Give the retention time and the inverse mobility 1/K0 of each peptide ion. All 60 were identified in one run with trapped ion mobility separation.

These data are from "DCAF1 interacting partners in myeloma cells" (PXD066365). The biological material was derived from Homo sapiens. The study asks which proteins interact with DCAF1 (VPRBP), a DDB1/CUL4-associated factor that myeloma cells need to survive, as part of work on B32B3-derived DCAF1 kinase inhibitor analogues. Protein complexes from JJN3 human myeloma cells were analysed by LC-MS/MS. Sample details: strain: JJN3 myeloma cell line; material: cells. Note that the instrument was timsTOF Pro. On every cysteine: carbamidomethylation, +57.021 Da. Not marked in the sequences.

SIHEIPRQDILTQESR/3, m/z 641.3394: 53.7 min, 1/K0 0.816
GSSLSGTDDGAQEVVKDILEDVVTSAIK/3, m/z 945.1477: 116.8 min, 1/K0 1.049
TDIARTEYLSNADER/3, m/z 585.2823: 50.9 min, 1/K0 0.812
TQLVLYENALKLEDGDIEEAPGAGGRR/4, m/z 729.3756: 90.1 min, 1/K0 0.964
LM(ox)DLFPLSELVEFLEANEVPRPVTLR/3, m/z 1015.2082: 118.8 min, 1/K0 1.163
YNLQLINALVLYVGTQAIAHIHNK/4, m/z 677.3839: 114.4 min, 1/K0 0.924
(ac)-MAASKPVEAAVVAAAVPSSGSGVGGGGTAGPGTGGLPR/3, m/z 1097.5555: 111.4 min, 1/K0 1.066
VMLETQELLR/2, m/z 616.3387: 76.6 min, 1/K0 0.911
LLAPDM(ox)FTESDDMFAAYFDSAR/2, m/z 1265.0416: 109.3 min, 1/K0 1.298
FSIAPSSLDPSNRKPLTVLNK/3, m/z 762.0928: 79.4 min, 1/K0 0.956
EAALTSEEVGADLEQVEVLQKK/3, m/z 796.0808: 89.9 min, 1/K0 1.002
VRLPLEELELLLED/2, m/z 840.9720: 116.0 min, 1/K0 1.049
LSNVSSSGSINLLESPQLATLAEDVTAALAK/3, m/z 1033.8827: 118.7 min, 1/K0 1.221
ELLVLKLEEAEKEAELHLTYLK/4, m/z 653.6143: 105.0 min, 1/K0 0.858
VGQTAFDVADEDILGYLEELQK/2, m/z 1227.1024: 116.1 min, 1/K0 1.314
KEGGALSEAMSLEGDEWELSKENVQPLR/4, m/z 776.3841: 94.4 min, 1/K0 0.989
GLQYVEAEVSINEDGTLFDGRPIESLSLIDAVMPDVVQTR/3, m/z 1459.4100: 115.8 min, 1/K0 1.261
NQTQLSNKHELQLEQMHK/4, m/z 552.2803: 41.0 min, 1/K0 0.809
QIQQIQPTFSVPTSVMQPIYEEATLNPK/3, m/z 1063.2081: 106.7 min, 1/K0 1.193
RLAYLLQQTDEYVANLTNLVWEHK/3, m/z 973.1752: 112.8 min, 1/K0 1.054
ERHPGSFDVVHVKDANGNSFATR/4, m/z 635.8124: 51.1 min, 1/K0 0.873
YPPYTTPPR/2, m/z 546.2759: 46.1 min, 1/K0 0.847
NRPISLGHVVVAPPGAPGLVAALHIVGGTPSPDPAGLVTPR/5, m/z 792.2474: 102.2 min, 1/K0 1.016
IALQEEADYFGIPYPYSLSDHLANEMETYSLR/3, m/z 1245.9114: 110.9 min, 1/K0 1.204
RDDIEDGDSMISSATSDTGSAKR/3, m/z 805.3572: 57.0 min, 1/K0 1.006
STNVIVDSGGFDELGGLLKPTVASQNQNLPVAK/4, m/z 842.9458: 100.8 min, 1/K0 1.068
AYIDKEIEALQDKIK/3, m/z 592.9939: 84.3 min, 1/K0 0.866
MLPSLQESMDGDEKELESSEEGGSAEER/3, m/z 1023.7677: 84.4 min, 1/K0 1.099
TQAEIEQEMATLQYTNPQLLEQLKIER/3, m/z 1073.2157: 102.3 min, 1/K0 1.071
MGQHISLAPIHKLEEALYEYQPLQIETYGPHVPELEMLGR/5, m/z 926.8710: 109.7 min, 1/K0 1.066
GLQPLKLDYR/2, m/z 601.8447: 62.7 min, 1/K0 0.921
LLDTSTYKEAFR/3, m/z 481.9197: 63.5 min, 1/K0 0.763
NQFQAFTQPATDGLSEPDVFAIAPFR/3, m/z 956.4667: 109.6 min, 1/K0 1.016
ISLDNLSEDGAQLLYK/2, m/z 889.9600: 97.3 min, 1/K0 1.129
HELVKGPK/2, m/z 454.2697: 71.8 min, 1/K0 0.799
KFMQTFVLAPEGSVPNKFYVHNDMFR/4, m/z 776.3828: 92.4 min, 1/K0 1.005
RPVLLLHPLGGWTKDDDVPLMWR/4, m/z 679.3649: 97.4 min, 1/K0 0.942
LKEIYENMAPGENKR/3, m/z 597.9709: 44.6 min, 1/K0 0.837
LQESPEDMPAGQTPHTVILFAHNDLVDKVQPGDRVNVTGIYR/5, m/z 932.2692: 91.7 min, 1/K0 1.047
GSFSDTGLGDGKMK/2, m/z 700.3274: 45.6 min, 1/K0 0.998
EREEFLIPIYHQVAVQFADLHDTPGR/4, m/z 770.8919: 100.0 min, 1/K0 0.973
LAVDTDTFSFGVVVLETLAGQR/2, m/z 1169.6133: 118.8 min, 1/K0 1.440
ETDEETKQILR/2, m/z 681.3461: 38.4 min, 1/K0 0.964
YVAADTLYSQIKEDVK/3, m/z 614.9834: 81.9 min, 1/K0 0.876
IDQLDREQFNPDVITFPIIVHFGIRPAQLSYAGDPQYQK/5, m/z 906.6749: 107.7 min, 1/K0 1.043
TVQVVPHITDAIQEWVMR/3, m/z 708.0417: 103.4 min, 1/K0 0.972
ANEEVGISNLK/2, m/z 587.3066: 50.5 min, 1/K0 0.875
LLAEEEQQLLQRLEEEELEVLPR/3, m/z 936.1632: 112.5 min, 1/K0 1.127
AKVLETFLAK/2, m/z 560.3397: 58.9 min, 1/K0 0.865
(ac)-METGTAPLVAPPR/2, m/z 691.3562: 81.8 min, 1/K0 1.061
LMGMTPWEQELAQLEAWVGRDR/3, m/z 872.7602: 114.5 min, 1/K0 1.058
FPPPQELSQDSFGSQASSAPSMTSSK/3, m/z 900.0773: 80.6 min, 1/K0 0.981
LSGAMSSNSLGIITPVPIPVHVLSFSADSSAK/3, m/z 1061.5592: 107.3 min, 1/K0 1.111
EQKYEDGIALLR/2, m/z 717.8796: 65.2 min, 1/K0 0.988
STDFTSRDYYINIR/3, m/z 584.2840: 72.4 min, 1/K0 0.818
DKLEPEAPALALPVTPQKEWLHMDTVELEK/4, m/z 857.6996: 97.7 min, 1/K0 1.046
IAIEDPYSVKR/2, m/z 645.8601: 55.6 min, 1/K0 0.929
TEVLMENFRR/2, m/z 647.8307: 54.4 min, 1/K0 0.936
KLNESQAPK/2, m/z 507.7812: 11.2 min, 1/K0 0.823
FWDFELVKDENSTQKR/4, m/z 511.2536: 77.3 min, 1/K0 0.818